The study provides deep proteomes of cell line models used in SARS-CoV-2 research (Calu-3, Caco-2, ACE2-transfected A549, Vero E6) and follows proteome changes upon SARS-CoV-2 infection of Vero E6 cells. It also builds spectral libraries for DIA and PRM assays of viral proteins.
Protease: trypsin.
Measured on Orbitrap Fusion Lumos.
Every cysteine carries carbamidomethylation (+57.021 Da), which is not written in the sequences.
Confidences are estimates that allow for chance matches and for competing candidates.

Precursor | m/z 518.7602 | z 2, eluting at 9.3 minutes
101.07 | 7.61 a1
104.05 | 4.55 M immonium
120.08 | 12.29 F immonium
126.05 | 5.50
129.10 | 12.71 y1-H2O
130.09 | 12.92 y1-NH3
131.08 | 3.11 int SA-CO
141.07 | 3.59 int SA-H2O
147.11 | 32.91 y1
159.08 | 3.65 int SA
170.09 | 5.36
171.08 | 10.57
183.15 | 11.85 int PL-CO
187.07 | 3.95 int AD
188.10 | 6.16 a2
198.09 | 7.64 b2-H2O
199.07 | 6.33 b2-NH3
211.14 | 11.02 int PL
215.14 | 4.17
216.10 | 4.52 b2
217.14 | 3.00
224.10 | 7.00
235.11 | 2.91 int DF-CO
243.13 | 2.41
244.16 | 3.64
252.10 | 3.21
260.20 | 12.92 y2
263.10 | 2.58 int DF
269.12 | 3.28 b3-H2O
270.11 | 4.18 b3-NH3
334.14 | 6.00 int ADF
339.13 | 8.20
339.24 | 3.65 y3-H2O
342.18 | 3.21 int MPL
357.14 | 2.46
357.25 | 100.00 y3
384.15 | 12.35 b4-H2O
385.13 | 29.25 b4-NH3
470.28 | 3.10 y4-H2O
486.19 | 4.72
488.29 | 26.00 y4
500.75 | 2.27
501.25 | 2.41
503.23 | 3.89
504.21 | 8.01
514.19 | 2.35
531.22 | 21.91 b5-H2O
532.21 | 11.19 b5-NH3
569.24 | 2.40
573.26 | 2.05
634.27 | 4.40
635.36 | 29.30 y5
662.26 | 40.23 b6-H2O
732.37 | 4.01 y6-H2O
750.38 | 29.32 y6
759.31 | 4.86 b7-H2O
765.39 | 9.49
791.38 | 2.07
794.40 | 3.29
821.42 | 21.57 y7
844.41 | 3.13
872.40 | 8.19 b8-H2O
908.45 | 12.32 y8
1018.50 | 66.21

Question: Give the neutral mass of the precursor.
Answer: 1035.506 Da = 2 × (m/z − 1.00728).

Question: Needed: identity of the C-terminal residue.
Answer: Lysine (K).

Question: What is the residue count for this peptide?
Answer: Residue count: 9.

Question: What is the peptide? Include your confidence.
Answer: QSADFMPLK [99%]

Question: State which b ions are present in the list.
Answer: b2.

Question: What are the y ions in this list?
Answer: y1, y2, y3, y4, y5, y6, y7 and y8.